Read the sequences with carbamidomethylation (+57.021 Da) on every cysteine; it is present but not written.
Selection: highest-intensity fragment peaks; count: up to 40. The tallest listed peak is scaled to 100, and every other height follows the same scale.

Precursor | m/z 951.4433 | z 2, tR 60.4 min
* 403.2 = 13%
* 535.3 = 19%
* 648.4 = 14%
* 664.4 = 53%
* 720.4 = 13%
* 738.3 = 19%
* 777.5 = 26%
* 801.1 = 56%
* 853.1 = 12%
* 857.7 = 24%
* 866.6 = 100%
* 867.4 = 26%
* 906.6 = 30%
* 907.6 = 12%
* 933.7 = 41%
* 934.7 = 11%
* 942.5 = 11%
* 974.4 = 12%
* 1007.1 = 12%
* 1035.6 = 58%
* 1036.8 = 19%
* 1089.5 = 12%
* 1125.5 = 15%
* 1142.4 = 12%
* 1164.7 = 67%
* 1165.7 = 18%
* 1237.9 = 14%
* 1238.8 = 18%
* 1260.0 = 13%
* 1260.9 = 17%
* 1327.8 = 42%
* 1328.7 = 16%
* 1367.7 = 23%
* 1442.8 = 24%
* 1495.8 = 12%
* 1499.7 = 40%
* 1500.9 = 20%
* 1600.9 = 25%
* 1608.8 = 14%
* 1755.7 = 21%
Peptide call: GIMTGN(+0.98)YEEEIEQLFK
Confidence: 0.98
PTMs: deamidation on N6
Molecular formula: C84H128N18O30S
Bonds covered: 14 of 15
Neutral mass: 1900.872 Da
Order not fixed by the main ion series: G1-I2
Peak identities: b4+ = 403.2; y4+ = 535.3; y5+ = 664.4; b7-H2O+ = 720.4; b7+ = 738.3; y6+ = 777.5; y13++ = 801.1; y14-H2O++ = 857.7; y14++ = 866.6; y7+ = 906.6; y7+ iso1 = 907.6; precursor-H2O++ = 942.5; y8+ = 1035.6; b10+ = 1125.5; y9+ = 1164.7; y9+ iso1 = 1165.7; b11+ = 1238.8; y10+ = 1327.8; y10+ iso1 = 1328.7; b12+ = 1367.7; y11+ = 1442.8; b13+ = 1495.8; y12+ = 1499.7; y12+ iso1 = 1500.9; y13+ = 1600.9; b14+ = 1608.8; b15+ = 1755.7

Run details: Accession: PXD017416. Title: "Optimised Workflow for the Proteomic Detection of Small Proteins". The sample analysed here came from Bacillus subtilis subsp. subtilis str. 168. Conditions of this sample: strain: 168 trp+; material: cells (intracellular proteins); extract: Lys-C digest; method: LTQ Orbitrap Elite, CID. The data were collected using CID fragmentation. The fragment scans are low resolution (about ±0.5 m/z).